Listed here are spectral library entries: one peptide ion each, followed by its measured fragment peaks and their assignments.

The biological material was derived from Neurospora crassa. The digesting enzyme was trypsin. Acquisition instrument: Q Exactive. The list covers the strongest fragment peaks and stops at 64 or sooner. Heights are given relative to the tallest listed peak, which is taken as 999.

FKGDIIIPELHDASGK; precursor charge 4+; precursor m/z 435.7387
110.072 ... 172 imm H | 120.081 ... 999 imm F
129.103 ... 236 y1-H2O | 130.086 ... 114 y1-NH3
143.118 ... 414 | 145.098 ... 74
147.113 ... 84 y1 | 157.134 ... 349
171.113 ... 377 | 173.092 ... 111 y4-NH3^2+
175.119 ... 225 | 176.108 ... 384
185.129 ... 159 | 186.125 ... 29 y2-H2O
199.109 ... 218 | 199.181 ... 123
200.140 ... 33 | 204.135 ... 124 y2
221.129 ... 212 | 227.103 ... 249
227.176 ... 55 | 228.135 ... 174
231.113 ... 86 | 246.155 ... 129
249.124 ... 34 | 251.152 ... 34
253.094 ... 86 | 275.172 ... 62
276.172 ... 67 b2 | 286.141 ... 79 y8^3+
291.167 ... 70 y3 | 299.172 ... 30
307.648 ... 66 y6^2+ | 324.130 ... 29 HDA internal
338.147 ... 73 | 340.189 ... 72 IPE internal
341.219 ... 84 | 342.215 ... 72
359.241 ... 308 | 362.207 ... 125 y4
366.180 ... 51 LHD internal | 399.226 ... 29 GDII internal
414.234 ... 28 KGDI internal | 419.708 ... 64 y8-H2O^2+
422.240 ... 92 | 442.229 ... 65
448.220 ... 114 b4 | 472.325 ... 263
477.237 ... 380 y5 | 485.213 ... 55
559.298 ... 93 | 561.306 ... 221 b5
569.340 ... 88 | 586.369 ... 550
598.300 ... 53 | 614.294 ... 174 y6
674.389 ... 180 b6 | 688.339 ... 73
699.453 ... 704 | 727.373 ... 164 y7
759.379 ... 165 | 770.491 ... 364
856.413 ... 63 y8 | 872.458 ... 151
Confidence: firm, 99%

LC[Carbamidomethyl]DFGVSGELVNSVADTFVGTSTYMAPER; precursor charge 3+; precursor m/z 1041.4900
120.081 ... 783 imm F | 129.103 ... 187
131.118 ... 123 | 133.044 ... 87 imm C(cam)
136.076 ... 120 imm Y | 147.114 ... 99
171.113 ... 85 VA internal | 175.120 ... 464 y1
184.074 ... 372 | 199.181 ... 85
201.124 ... 108 | 213.161 ... 91 LV internal
219.150 ... 120 | 221.129 ... 95 TF-CO internal
227.103 ... 84 PE internal | 248.161 ... 140
249.125 ... 92 TF internal | 270.109 ... 84 ADT-H2O internal
274.127 ... 175 b2 | 276.065 ... 157 C[Carbamidomethyl]D internal
283.141 ... 166 VNS-H2O internal | 288.120 ... 105 ADT internal
298.141 ... 96 APE internal | 301.152 ... 146 VNS internal
304.165 ... 127 y2 | 320.125 ... 93 DFG internal
339.203 ... 120 | 377.112 ... 166
384.188 ... 218 y3-NH3 | 387.188 ... 158 SGEL internal
389.149 ... 306 b3 | 391.237 ... 78
401.216 ... 977 y3 | 423.135 ... 93 C[Carbamidomethyl]DF internal
432.283 ... 98 | 472.254 ... 623 y4
486.256 ... 95 | 490.304 ... 415
508.220 ... 89 | 524.795 ... 87
579.222 ... 82 | 603.292 ... 391 y5
664.314 ... 125 a6 | 690.335 ... 99
692.306 ... 267 b6 | 716.470 ... 95
766.358 ... 366 y6 | 770.487 ... 221
779.339 ... 89 b7 | 867.408 ... 255 y7
927.976 ... 92 | 935.487 ... 101
954.438 ... 347 y8 | 965.398 ... 140 b9
1055.481 ... 240 y9 | 1078.480 ... 132 b10
1094.485 ... 136 y10-H2O | 1112.507 ... 999 y10
1177.571 ... 127 b11 | 1211.577 ... 538 y11
1274.645 ... 124 | 1358.615 ... 116
1360.624 ... 84 b13-H2O | 1361.647 ... 93
Confidence: firm, 99%

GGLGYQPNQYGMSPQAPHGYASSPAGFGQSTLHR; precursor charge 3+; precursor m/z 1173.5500
101.072 ... 269 imm Q | 110.072 ... 102 imm H
136.076 ... 790 imm Y | 175.120 ... 519 y1
193.098 ... 471 GY-CO internal | 212.103 ... 241 PN internal
221.093 ... 337 GY internal | 226.119 ... 207 QP internal
228.135 ... 232 b3 | 233.093 ... 294
235.120 ... 87 PH internal | 238.120 ... 88
243.109 ... 96 NQ internal | 257.161 ... 123 a4
261.160 ... 260 | 285.156 ... 469 b4
289.154 ... 210 | 292.131 ... 308 YQ internal
297.155 ... 94 PQA internal | 311.171 ... 233
323.137 ... 86 | 335.135 ... 193
339.167 ... 270 | 340.163 ... 396 QPN internal
346.177 ... 368 | 349.147 ... 99 GYQ internal
361.150 ... 106 | 368.192 ... 116
396.189 ... 836 | 402.213 ... 91
403.200 ... 118 | 417.215 ... 94
420.225 ... 999 a5 | 448.219 ... 524 b5
526.311 ... 91 y4 | 531.260 ... 231
548.281 ... 252 a6 | 558.269 ... 216 b6-H2O
576.278 ... 244 b6 | 613.345 ... 89 y5
742.409 ... 90 | 798.417 ... 300 y7
891.918 ... 173 | 926.942 ... 101 y18-NH3^2+
935.448 ... 331 y18^2+ | 945.480 ... 206 y8
1002.509 ... 230 y9 | 1083.519 ... 316 y21^2+
1127.032 ... 89 y22^2+ | 1156.573 ... 93
1170.607 ... 626 y11 | 1221.080 ... 382 y24^2+
1257.612 ... 117 y12 | 1344.645 ... 353 y13
1345.665 ... 92 | 1415.677 ... 316 y14
1416.706 ... 97 | 1463.667 ... 86 y28-NH3^2+
1472.159 ... 312 y28^2+ | 1472.687 ... 406
1578.747 ... 105 y15 | 1635.749 ... 310
1869.912 ... 394 y18 | 1871.860 ... 109
Confidence: firm, 99%

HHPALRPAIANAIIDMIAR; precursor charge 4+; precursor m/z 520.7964
101.072 ... 90 | 102.056 ... 78
104.054 ... 266 imm M | 110.072 ... 567 imm H
120.081 ... 645 | 129.103 ... 303
130.066 ... 110 | 130.086 ... 69
136.076 ... 273 | 147.113 ... 134
158.093 ... 99 y1-NH3 | 159.092 ... 203
173.130 ... 79 | 175.120 ... 474 y1
183.150 ... 70 | 184.074 ... 420
185.129 ... 50 AL internal | 185.166 ... 44
187.145 ... 98 | 188.071 ... 140
199.182 ... 155 II-CO internal | 201.124 ... 81
202.109 ... 105 | 211.145 ... 121
216.098 ... 99 | 217.137 ... 73
221.129 ... 88 | 227.176 ... 44 II internal
229.134 ... 54 | 246.157 ... 108 y2
247.130 ... 161 a2 | 249.123 ... 84
258.099 ... 607 | 275.126 ... 999 b2
299.062 ... 99 | 329.183 ... 109
339.720 ... 44 | 359.242 ... 159 y3
360.158 ... 95 IDM internal | 484.324 ... 103
490.282 ... 517 y4 | 497.292 ... 75 b9^2+
529.345 ... 88 | 532.808 ... 114 b10^2+
556.820 ... 42 | 570.271 ... 81
589.827 ... 245 b11^2+ | 605.309 ... 634 y5
625.358 ... 139 b12^2+ | 625.849 ... 43
644.372 ... 103 | 678.428 ... 45
680.473 ... 105 | 715.411 ... 108
718.394 ... 592 y6 | 766.389 ... 195
790.487 ... 97 | 831.484 ... 105 y7
904.541 ... 376 | 947.581 ... 291
975.576 ... 399 b9-H2O | 977.572 ... 74
1060.651 ... 106 | 1088.647 ... 101
Confidence: firm, 99%

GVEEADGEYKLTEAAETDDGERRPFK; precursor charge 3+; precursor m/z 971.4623
100.325 ... 38 | 100.894 ... 44
102.055 ... 87 imm E | 111.685 ... 37
129.103 ... 999 a2 | 136.076 ... 58 imm Y
157.097 ... 470 b2 | 159.078 ... 36 AD-CO internal
175.120 ... 59 | 187.072 ... 47 AD internal
210.318 ... 43 | 219.073 ... 39
231.099 ... 48 TE internal | 241.083 ... 63 EE-H2O internal
259.093 ... 170 EE internal | 286.140 ... 233 b3
288.172 ... 41 | 292.166 ... 52 YK internal
301.446 ... 42 | 302.099 ... 54 DGE internal
336.166 ... 44 | 352.222 ... 92 y5^2+
355.127 ... 55 | 367.484 ... 39
381.206 ... 190 | 415.184 ... 44 b4
438.721 ... 44 | 445.253 ... 251 y7^2+
502.767 ... 257 y8^2+ | 596.268 ... 59
703.436 ... 53 y5 | 746.364 ... 84 y13^2+
771.368 ... 54 | 771.705 ... 97
833.391 ... 96 | 833.724 ... 176
861.412 ... 77 y15^2+ | 869.894 ... 48
870.729 ... 62 | 876.727 ... 52
889.498 ... 195 y7 | 907.442 ... 416
908.073 ... 54 | 913.414 ... 162
917.953 ... 322 y16^2+ | 965.758 ... 46
981.991 ... 66 y17^2+ | 982.493 ... 188
999.981 ... 48 | 1004.523 ... 58 y8
1014.171 ... 51 | 1063.513 ... 68 y18^2+
1064.017 ... 237 | 1128.545 ... 50
1147.545 ... 62 y20-H2O^2+ | 1156.549 ... 260 y20^2+
1205.045 ... 54 | 1214.057 ... 267 y21^2+
1232.027 ... 47 | 1241.064 ... 60 y22-NH3^2+
1249.577 ... 258 y22^2+ | 1314.095 ... 90 y23^2+
1379.115 ... 190 | 2204.781 ... 55
Confidence: good, 90%